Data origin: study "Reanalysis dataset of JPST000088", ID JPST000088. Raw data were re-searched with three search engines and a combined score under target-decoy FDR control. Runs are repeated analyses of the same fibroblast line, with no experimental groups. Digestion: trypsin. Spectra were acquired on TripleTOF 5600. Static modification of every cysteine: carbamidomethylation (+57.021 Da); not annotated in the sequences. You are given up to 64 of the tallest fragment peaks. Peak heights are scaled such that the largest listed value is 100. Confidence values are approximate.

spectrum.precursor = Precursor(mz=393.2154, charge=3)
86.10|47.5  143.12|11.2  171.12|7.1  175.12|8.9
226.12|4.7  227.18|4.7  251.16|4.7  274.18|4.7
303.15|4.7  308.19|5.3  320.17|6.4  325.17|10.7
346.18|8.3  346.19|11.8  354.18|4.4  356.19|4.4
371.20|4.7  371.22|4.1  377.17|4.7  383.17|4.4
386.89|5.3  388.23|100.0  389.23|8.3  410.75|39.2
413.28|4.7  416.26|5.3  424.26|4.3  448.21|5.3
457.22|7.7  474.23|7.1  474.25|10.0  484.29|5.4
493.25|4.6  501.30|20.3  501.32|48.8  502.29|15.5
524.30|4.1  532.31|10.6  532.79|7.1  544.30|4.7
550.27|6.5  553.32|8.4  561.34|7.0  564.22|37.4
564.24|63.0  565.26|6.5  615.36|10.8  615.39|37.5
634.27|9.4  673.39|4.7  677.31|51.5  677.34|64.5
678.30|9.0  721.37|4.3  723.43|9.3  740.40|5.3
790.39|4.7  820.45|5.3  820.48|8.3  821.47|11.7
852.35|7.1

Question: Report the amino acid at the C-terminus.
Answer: That is arginine (R).

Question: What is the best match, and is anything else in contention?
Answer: YREDIINVR (almost certain)

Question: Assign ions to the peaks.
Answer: 388.23: y3, 677.34: b5, 564.24: b4, 501.32: y4, 86.10: L/I immonium, 175.12: y1, 320.17: b2, 484.29: y4-NH3, 251.16: y4++, 371.20: y3-NH3, 227.18: internal II, 274.18: y2, 303.15: b2-NH3, 493.25: b8-H2O++

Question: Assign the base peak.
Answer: m/z 388.23 is labelled y3, which refers to the last 3 residues (NVR), charge 1+.

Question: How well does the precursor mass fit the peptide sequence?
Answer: Calculation gives m/z 393.2157, hence an error of -0.6 ppm.

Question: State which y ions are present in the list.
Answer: y1, y2, y3 and y4.

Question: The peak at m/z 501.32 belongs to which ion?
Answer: What appears at m/z 501.32 is y4, namely the last 4 residues (INVR), charge 1+.